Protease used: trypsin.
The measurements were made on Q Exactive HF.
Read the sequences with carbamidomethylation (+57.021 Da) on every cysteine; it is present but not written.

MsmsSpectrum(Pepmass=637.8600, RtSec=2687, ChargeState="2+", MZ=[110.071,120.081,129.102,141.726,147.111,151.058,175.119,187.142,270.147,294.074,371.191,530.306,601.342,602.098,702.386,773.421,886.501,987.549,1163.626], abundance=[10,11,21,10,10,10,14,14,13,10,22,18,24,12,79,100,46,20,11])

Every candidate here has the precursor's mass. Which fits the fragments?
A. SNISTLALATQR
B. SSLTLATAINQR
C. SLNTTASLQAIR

Which one? B, SSLTLATAINQR. b and y ions matched in the spectrum: 1 for A, 7 for B and 1 for C.

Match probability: 99%
Ions assigned: 175.119 -> y1 +R | 530.306 -> y4 +INQ | 601.342 -> y5 +A | 702.386 -> y6 +T | 773.421 -> y7 +A | 886.501 -> y8 +L | 987.549 -> y9 +T | 270.147 -> b3-H2O | 371.191 -> b4-H2O